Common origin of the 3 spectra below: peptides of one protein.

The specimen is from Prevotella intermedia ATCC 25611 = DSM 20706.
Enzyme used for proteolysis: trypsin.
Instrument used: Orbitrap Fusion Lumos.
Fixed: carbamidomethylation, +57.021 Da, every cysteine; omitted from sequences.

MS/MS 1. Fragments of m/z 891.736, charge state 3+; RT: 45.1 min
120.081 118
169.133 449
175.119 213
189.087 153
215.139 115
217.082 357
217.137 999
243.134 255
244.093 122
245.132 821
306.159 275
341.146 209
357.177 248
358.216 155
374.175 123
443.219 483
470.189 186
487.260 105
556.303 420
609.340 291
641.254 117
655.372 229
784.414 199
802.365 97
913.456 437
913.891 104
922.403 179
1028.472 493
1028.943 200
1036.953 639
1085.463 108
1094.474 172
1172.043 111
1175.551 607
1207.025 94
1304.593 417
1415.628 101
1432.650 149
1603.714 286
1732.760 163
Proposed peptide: IMLENPDQEGNQEFDEEVLHMR (prob. 0.99)
Peaks accounted for: immonium F (120.081); y1 (175.119); int(LE-CO) (215.139); a2 (217.137); int(LE) (243.134); int(EN) (244.093); b2 (245.132); y2 (306.159); int(ENP) (341.146); int(LEN) (357.177); b3 (358.216); int(MLE) (374.175); y3 (443.219); int(PDQE) (470.189); b4 (487.260); y4 (556.303); int(PDQEGN) (641.254); y5 (655.372); y6 (784.414); y13++ (802.365); y7 (913.456); y15-NH3++ (922.403); y17++ (1036.953); y18-NH3++ (1085.463); y9 (1175.551); y10 (1304.593); y11-NH3 (1415.628); y11 (1432.650); y13 (1603.714); y14 (1732.760)

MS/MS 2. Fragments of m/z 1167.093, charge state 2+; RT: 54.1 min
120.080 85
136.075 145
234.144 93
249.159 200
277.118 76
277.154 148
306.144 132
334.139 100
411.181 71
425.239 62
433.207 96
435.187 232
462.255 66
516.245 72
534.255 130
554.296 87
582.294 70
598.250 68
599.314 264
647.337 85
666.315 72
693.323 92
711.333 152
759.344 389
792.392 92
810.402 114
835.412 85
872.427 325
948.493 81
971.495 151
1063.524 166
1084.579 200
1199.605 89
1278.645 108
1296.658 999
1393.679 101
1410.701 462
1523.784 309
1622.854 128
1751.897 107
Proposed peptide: YLTGFEVLNPDLVICHLDSK (prob. 0.99)
Peaks accounted for: immonium F (120.080); immonium Y (136.075); y2 (234.144); a2 (249.159); int(FE) (277.118); b2 (277.154); int(TGF) (306.144); int(GFE) (334.139); int(ICH) (411.181); int(PDLV) (425.239); int(GFEV) (433.207); int(TGFE) (435.187); y4 (462.255); a5 (554.296); b5 (582.294); y5 (599.314); b6-H2O (693.323); b6 (711.333); y6 (759.344); b7-H2O (792.392); b7 (810.402); y7 (872.427); y8 (971.495); y9 (1084.579); y10 (1199.605); y11-H2O (1278.645); y11 (1296.658); y12-NH3 (1393.679); y12 (1410.701); y13 (1523.784); y14 (1622.854); y15 (1751.897)

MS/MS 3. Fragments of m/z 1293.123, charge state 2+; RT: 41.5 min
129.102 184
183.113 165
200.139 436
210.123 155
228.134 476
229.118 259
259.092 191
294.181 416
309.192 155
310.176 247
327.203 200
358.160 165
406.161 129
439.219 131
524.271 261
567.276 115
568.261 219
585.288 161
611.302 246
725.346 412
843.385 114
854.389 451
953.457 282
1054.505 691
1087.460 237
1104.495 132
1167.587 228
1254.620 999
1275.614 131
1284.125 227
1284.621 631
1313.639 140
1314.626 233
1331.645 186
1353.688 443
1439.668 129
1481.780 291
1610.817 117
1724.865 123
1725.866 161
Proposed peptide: QVVEEFENEKVSITVENSTEFK (prob. 0.90)
Peaks accounted for: y1-H2O (129.102); a2 (200.139); b2-H2O (210.123); b2 (228.134); int(VE) (229.118); int(EE) (259.092); y2 (294.181); b3-H2O (309.192); b3-NH3 (310.176); b3 (327.203); int(VEE) (358.160); int(EEF) (406.161); b4-NH3 (439.219); y4 (524.271); b5-H2O (567.276); b5-NH3 (568.261); b5 (585.288); y5 (611.302); y6 (725.346); b7-H2O (843.385); y7 (854.389); y8 (953.457); y9 (1054.505); b9-NH3 (1087.460); y10 (1167.587); y11 (1254.620); prec-H2O++ (1284.125); prec-NH3++ (1284.621); b11-H2O (1313.639); b11-NH3 (1314.626); b11 (1331.645); y12 (1353.688); y13 (1481.780); y14 (1610.817); y15 (1724.865); y15 13C (1725.866)

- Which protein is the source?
  DNA-directed RNA polymerase subunit alpha (rpoA, A0A2G8I966).

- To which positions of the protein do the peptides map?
  QVVEEFENEKVSITVENSTEFK (90-111), YLTGFEVLNPDLVICHLDSK (118-137), IMLENPDQEGNQEFDEEVLHMR (233-254).

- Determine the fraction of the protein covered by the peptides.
  The peptides cover 64 of the 332 residues, i.e. 19%.